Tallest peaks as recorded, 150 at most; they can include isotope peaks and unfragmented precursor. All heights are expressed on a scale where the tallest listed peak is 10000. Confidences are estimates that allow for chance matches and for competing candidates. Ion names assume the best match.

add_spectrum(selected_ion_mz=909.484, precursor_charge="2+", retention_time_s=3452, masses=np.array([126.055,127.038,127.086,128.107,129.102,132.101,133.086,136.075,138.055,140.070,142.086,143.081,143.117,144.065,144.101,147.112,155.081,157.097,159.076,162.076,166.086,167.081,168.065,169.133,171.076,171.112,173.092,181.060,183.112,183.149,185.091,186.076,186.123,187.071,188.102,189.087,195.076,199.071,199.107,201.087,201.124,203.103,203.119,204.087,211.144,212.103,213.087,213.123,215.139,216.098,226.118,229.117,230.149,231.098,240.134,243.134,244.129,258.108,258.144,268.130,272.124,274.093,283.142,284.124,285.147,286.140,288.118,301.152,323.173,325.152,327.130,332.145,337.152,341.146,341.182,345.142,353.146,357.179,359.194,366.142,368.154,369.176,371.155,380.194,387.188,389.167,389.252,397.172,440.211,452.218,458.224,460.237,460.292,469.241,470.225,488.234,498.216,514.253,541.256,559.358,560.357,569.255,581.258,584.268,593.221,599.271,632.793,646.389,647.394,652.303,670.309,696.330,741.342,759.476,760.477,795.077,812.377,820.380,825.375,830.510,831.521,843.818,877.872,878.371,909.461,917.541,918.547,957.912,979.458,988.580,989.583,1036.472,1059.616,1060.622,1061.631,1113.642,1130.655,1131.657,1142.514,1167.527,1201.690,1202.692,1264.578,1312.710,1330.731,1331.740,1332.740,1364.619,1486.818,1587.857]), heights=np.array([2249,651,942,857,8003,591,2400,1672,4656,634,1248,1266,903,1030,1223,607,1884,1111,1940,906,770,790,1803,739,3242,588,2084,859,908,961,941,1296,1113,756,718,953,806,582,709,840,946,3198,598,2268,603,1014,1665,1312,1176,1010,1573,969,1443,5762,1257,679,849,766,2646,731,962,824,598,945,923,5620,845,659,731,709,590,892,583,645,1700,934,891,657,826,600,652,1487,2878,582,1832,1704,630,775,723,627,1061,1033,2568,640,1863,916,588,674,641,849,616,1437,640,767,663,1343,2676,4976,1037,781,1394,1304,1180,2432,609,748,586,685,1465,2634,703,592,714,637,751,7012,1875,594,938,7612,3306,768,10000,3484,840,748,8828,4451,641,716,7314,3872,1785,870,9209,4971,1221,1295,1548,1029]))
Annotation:
mz,ion
132.101,y1 +L
389.252,y3 +RT
460.292,y4 +A
559.358,y5 +V
646.389,y6 +S
759.476,y7 +I
830.510,y8 +A
917.541,y9 +S
988.580,y10 +A
1059.616,y11 +A
1130.655,y12 +A
1201.690,y13 +A
1330.731,y14 +E
1486.818,y16 +GV
1587.857,y17 +T
231.098,b2 +TE
332.145,b3 +T
389.167,b4 +G
488.234,b5 +V
215.139,y2-18
213.087,b2-18
371.155,b4-18
470.225,b5-18
599.271,b6-18
670.309,b7-18
741.342,b8-18
812.377,b9-18
203.103,a2
460.237,a5
129.102,internal-GV-28
143.081,internal-AA
143.117,internal-VA-28
157.097,internal-GV
159.076,internal-TG
171.112,internal-VA
173.092,internal-EA-28
183.112,internal-IS-18
201.087,internal-EA
201.124,internal-IS
229.117,internal-VE
240.134,internal-TGV-18
258.144,internal-TGV
268.130,internal-GVE-18
272.124,internal-EAA
286.140,internal-GVE
288.118,internal-ETG
301.152,internal-AAAS
357.179,internal-GVEA
359.194,internal-SAIS
387.188,internal-ETGV
560.357,y5 isotope
647.394,y6 isotope
760.477,y7 isotope
831.521,y8 isotope
918.547,y9 isotope
989.583,y10 isotope
1060.622,y11 isotope
1061.631,y11 2nd isotope
1131.657,y12 isotope
1202.692,y13 isotope
1331.740,y14 isotope
1332.740,y14 2nd isotope
Best match: TETGVEAAAASAISVARTL
ID confidence: high, 99%
Mods: none
Chemical formula: C76H132N22O29
Calculated mass: 1816.9531 Da
Intensity explained: 63%
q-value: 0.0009
Protein's organism: Homo sapiens
Observed mass: 1816.953 Da
Order not shown by the fragments: T1-E2, R17-T18

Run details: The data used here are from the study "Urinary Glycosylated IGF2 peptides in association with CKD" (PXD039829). Derived from Homo sapiens. The sample: material: urine; method: CE-MS/MS, Orbitrap Velos, positive mode, HCD. The peptides under study were measured in the absence of a protease digestion step.